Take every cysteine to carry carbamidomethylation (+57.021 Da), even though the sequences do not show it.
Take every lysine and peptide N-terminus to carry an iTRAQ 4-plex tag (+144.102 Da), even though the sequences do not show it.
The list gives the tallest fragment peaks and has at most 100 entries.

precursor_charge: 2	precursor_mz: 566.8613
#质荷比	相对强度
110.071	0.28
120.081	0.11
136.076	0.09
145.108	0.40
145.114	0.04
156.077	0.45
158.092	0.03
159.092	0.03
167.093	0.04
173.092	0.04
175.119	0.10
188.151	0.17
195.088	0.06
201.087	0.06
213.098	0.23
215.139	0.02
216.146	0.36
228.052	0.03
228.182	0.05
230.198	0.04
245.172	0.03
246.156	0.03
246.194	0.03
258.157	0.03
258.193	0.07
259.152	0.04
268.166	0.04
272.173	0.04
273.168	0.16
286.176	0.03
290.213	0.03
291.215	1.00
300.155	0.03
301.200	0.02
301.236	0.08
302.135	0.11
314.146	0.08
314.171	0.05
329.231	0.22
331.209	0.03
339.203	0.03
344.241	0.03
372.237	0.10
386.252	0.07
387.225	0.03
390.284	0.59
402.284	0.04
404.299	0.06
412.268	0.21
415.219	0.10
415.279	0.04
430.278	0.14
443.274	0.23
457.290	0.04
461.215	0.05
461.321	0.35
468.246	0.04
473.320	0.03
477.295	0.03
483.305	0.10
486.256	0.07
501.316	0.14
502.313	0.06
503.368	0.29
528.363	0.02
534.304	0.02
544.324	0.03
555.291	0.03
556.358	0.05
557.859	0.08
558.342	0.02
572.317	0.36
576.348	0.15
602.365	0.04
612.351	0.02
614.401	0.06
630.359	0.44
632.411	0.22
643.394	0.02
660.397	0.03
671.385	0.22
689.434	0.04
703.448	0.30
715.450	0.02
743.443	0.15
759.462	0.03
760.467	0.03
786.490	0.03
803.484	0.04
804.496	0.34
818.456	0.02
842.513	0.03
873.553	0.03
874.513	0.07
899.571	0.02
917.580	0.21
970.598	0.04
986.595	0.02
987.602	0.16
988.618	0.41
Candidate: ALTAEIVK
Conf.: secure
PTMs: only the fixed ones | Error: -2.3 ppm | Bond coverage: 7 of 7 | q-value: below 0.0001 | From protein: Lon protease homolog, mitochondrial (Lonp1, Q8CGK3) | Residues whose order the peaks leave open: none
Annotated peaks: 291.215 [y1 +K] | 390.284 [y2 +V] | 503.368 [y3 +I] | 632.411 [y4 +E] | 703.448 [y5 +A] | 804.496 [y6 +T] | 917.580 [y7 +L] | 216.146 [b1 +A] | 329.231 [b2 +L] | 430.278 [b3 +T] | 501.316 [b4 +A] | 630.359 [b5 +E] | 743.443 [b6 +I] | 842.513 [b7 +V] | 614.401 [y4-H2O] | 786.490 [y6-H2O] | 899.571 [y7-H2O] | 412.268 [b3-H2O] | 483.305 [b4-H2O] | 612.351 [b5-H2O] | 188.151 [a1] | 301.236 [a2] | 402.284 [a3] | 473.320 [a4] | 602.365 [a5] | 715.450 [a6] | 557.859 [parent-H2O²⁺] | 173.092 [internal-TA] | 201.087 [internal-AE] | 215.139 [internal-LT] | 268.166 [internal-LTA-H2O] | 286.176 [internal-LTA] | 302.135 [internal-TAE] | 314.171 [internal-AEI] | 415.219 [internal-LTAE] | 145.108 [whole tag]

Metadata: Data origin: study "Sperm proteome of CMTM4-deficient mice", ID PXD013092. organism=Mus musculus. Sample conditions: material: sperm; itraq mix: Cmtm4 knockout and wild type. The enzyme used for digestion was trypsin. Which instrument? Q Exactive.